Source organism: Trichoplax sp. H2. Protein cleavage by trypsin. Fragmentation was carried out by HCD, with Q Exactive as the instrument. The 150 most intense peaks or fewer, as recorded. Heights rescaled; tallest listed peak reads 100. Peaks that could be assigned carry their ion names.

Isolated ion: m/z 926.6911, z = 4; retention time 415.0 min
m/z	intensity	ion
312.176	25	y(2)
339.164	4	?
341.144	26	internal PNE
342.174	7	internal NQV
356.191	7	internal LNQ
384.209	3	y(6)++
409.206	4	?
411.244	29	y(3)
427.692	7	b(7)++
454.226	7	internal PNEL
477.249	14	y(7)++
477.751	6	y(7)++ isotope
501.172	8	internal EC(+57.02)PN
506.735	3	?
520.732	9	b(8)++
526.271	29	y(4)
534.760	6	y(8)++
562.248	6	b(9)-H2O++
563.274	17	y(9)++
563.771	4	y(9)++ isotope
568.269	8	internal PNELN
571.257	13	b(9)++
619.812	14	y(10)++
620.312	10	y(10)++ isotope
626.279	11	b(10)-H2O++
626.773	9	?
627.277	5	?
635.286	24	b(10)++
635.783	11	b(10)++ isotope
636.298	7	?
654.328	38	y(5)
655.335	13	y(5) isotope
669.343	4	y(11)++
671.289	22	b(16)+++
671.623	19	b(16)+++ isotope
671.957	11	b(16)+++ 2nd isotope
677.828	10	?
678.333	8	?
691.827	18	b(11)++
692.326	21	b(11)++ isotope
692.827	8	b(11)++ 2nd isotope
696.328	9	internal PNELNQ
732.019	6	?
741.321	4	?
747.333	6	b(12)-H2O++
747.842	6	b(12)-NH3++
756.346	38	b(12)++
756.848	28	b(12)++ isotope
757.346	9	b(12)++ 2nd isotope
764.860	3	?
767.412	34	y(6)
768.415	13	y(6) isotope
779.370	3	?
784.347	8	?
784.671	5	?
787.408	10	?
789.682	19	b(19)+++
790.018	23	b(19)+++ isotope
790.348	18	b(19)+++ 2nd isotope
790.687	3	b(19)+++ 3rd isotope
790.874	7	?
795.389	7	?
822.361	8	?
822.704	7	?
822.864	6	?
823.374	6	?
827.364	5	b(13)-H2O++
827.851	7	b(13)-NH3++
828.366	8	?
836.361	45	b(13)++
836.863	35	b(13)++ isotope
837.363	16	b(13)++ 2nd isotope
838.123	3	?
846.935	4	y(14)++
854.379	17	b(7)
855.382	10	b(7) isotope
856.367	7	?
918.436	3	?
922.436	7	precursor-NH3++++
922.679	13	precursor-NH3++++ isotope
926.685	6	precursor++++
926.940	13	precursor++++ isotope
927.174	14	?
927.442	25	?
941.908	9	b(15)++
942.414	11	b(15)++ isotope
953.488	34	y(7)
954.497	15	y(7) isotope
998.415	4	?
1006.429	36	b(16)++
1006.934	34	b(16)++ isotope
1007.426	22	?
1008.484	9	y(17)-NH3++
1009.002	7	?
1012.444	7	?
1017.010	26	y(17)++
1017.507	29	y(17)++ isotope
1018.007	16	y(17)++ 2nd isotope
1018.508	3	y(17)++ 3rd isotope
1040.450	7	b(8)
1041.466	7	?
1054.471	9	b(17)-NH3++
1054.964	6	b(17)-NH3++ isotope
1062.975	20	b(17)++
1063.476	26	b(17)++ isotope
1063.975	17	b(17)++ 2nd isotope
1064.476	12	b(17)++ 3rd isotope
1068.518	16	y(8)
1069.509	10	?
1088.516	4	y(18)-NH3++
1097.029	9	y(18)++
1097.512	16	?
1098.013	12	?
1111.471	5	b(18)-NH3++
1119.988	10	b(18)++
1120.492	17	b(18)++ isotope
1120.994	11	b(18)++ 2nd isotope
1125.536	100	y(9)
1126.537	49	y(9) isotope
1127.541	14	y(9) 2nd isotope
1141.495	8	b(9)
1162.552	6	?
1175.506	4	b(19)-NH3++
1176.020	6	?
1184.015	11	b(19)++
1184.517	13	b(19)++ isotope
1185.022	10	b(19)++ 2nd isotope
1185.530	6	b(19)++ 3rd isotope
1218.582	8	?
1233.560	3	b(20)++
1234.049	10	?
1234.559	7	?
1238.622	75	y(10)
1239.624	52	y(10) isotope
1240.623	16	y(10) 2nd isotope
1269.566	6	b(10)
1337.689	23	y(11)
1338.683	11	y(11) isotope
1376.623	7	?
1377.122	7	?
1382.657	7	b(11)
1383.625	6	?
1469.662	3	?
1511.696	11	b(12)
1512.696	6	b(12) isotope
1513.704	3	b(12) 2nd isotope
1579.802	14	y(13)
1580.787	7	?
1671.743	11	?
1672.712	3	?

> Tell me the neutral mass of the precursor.
It is 3702.735 Da, since (m/z − 1.00728) × 4 gives that value.

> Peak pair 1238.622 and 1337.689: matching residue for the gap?
Gap 99.067: valine (V), residue mass 99.068.

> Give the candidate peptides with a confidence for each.
KELEC(+57.02)GHWTQLEC(+57.02)PNELNQVLGDWLQDVHR
Posterior probability: 0.99
Other possibilities: n/a

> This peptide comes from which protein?
AB hydrolase-1 domain-containing protein (TRIADDRAFT_64238, B3S705, Trichoplax adhaerens), residues 522 to 551.

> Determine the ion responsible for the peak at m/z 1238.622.
The ion observed at m/z 1238.622 is y(10). It represents the last 10 residues (LGDWLQDVHR), charge 1+.

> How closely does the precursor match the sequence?
theoretical_mz=926.6900; error=+1.2 ppm.

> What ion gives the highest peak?
m/z 1125.536 corresponds to y(9), i.e. the last 9 residues (GDWLQDVHR), charge 1+.